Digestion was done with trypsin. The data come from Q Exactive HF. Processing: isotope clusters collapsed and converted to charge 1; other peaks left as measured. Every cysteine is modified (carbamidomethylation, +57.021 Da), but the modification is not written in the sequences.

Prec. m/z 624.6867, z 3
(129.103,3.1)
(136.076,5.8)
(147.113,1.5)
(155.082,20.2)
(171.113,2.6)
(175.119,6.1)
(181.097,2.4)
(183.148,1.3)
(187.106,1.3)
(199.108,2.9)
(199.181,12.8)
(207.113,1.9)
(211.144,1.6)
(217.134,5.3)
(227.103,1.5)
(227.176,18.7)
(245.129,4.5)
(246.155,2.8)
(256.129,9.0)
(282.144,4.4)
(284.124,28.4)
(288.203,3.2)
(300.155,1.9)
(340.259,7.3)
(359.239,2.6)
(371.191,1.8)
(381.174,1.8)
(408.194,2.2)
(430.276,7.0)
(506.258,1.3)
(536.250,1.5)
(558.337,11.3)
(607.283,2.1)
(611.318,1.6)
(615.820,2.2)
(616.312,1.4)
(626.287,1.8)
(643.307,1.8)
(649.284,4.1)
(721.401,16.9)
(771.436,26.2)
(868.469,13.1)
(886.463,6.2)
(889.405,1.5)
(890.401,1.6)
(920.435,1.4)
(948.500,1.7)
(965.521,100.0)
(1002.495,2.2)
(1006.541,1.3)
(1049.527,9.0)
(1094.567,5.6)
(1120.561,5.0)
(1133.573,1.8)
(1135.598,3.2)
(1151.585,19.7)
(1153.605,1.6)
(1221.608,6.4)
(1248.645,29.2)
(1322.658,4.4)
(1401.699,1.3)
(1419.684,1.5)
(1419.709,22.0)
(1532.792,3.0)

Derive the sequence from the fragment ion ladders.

For the precursor at m/z 624.6867 in charge state 3+, the neutral mass is 1871.038 Da.

Take water plus a proton (19.018) as the start and read the y series from the C-terminus:
y1 175.119: +156.101 = R
y ion 771.436: +596.317 = a stretch that the mass alone does not identify
y ion 886.463: +115.027 = D
y ion 1049.527: +163.064 = Y
y ion 1120.561: +71.034 = A
y ion 1221.608: +101.047 = T
y ion 1322.658: +101.050 = T
y ion 1419.709: +97.051 = P
y ion 1532.792: +113.083 = L/I
What remains between the final y ion and the whole peptide (MH+)? 339.25 = a stretch that the mass alone does not identify

b ions read from the N-terminal end; the starting point is a proton (1.007):
b2 227.176: +226.169 = maybe L/I + L/I
b3 340.259: +113.083 = L/I

Combined: {226.169}LLPTTAYD{596.317}R. These steps give only the mass of each gap. I and L are not distinguished.

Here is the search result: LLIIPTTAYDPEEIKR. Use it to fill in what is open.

226.169 Da is LL, whose residues add up to 226.168.
596.317 Da is PEEIK, whose residues add up to 596.317.
Calculated mass 1871.040 Da; observed 1871.038 Da.

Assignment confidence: very high, 99%
Annotated peaks: [(136.076, "Imm-Y"), (175.119, "y1"), (199.181, "a2"), (227.176, "b2"), (282.144, "internal PTT-H2O"), (300.155, "internal PTT"), (340.259, "b3"), (371.191, "internal PTTA"), (649.284, "internal PTTAYD"), (771.436, "y6"), (886.463, "y7"), (1049.527, "y8"), (1120.561, "y9"), (1221.608, "y10"), (1322.658, "y11"), (1401.699, "y12-H2O"), (1419.709, "y12"), (1532.792, "y13")]